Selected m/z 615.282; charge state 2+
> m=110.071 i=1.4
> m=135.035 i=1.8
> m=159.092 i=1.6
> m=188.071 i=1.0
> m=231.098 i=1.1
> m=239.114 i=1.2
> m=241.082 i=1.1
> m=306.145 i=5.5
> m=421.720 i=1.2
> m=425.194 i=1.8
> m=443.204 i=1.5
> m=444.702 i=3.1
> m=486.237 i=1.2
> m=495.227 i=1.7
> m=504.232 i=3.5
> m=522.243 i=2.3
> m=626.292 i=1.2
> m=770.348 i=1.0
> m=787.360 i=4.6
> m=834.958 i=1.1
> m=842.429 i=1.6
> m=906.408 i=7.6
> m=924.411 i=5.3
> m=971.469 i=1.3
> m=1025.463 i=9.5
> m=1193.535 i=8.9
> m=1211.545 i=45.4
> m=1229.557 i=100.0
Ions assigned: H immonium = 110.071; W immonium = 159.092; a2 = 231.098; b2-H2O = 241.082; y2 = 306.145; y6²⁺ = 421.720; y3-H2O = 425.194; y3 = 443.204; y7²⁺ = 486.237; b8-H2O²⁺ = 504.232; b6 = 787.360; y6 = 842.429; b7-H2O = 906.408; b7 = 924.411; y7 = 971.469; b8 = 1025.463; parent = 1229.557
Candidates, best first:
1. EEEDRKHTW, probability 99%
Chemical formula: C52H76N16O19
Theoretical neutral mass: 1228.5473 Da
Explained intensity: 69%
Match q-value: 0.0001
Source protein: Pre-mRNA-processing factor 6 (PRPF6, O94906)
Organism: Homo sapiens

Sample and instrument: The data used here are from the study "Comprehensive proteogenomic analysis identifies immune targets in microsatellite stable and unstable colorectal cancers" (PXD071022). Origin (species): Homo sapiens. Experimental condition: material: primary tumor tissue (sigmoid colon); clinical group: colon adenocarcinoma; extract: HLA class I peptides (W6/32 immunoprecipitation). The spectra come from peptides that were not subjected to protease digestion. Instrument | Orbitrap Ascend.